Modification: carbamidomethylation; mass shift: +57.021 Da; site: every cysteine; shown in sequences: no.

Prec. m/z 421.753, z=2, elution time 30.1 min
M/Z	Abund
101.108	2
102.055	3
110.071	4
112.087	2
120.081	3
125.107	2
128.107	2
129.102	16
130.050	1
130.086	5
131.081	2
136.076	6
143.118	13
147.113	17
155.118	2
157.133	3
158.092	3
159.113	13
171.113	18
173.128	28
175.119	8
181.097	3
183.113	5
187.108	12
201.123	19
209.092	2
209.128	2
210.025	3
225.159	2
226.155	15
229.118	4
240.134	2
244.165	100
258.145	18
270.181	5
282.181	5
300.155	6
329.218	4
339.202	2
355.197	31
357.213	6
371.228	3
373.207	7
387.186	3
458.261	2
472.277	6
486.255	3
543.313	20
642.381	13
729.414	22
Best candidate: ISVAVEPK
Estimated confidence: 99%
Matched intensity: 86% | Bond coverage: 7 of 7 | Species: Synechococcus elongatus | Precursor neutral mass: 841.491 Da
Peak annotations: {"y2": 244.17, "y3-H2O": 355.20, "a2": 173.13, "y7": 729.41, "y5": 543.31, "b2": 201.12, "int. SVA": 258.15, "int. VA": 171.11, "y1": 147.11, "y1-H2O": 129.10, "y2-H2O": 226.16, "int. SV-CO": 159.11, "int. VA-CO": 143.12, "y6": 642.38, "int. SV": 187.11, "y3": 373.21, "int. SVAV": 357.21, "int. AVE": 300.16, "y4": 472.28, "int. VAV": 270.18, "y1-NH3": 130.09, "b2-H2O": 183.11, "b3-H2O": 282.18, "int. VE": 229.12, "E immonium": 102.06, "b4": 371.23, "K immonium": 101.11, "int. SVA-H2O": 240.13}

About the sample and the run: The sample under study is from Synechococcus elongatus PCC 7942 = FACHB-805. Experimental condition: strain: PCC 7942; material: isolated thylakoid membranes; genotype: wild type; medium: BG11; treatment: growth light (40 µmol photons m-2 s-1); time: 14 days. Digestion of the proteins employed trypsin. Analysis was carried out on Q Exactive.